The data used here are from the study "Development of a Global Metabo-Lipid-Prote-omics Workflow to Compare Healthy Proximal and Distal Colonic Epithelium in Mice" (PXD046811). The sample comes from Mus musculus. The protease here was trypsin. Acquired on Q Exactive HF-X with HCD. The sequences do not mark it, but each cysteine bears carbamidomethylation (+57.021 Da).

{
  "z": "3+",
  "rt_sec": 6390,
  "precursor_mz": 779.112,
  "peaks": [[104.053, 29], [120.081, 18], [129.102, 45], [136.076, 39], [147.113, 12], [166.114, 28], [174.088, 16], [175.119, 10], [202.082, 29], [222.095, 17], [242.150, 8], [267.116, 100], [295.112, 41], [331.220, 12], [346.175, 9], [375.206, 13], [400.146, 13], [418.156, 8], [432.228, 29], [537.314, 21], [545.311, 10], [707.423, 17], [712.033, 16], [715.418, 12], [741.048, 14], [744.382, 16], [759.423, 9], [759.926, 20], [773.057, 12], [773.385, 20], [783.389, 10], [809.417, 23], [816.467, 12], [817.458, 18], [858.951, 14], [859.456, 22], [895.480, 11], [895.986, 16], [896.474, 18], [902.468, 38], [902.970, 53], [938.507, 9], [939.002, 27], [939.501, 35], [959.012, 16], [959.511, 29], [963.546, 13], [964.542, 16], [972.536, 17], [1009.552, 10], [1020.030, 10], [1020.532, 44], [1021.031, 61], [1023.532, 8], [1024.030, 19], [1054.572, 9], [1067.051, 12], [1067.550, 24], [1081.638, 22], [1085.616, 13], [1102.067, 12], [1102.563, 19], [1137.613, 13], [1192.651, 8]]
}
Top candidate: KVITDSTLNLIQLLESYKEK (90%)
Share of listed intensity explained: 19%
Backbone bonds with an ion: 8 of 19
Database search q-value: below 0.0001
Protein match: Tripartite motif-containing protein 16 (Trim16, Q99PP9)
Order not fixed by the main ion series: K1-V2, I3-N9, E15-E19
Annotation: y1-18 = 129.102, Imm-Y = 136.076, y16-17^2+ isotope = 939.501, y16-17^2+ = 939.002, y7 = 896.474, b9 = 972.536, y9 = 1137.613, b10 = 1085.616, y1 = 147.113, y6 = 783.389, y8 = 1009.552, y16-18^2+ = 938.507, y18^2+ = 1054.572
Probably co-isolated: MYYSGVDPTKDIFTGLIGPMK, charge 3, m/z 778.39; its peaks: b2 = 295.112, y3 = 375.206, y4 = 432.228, y5 = 545.311, y7 = 715.418, y8 = 816.467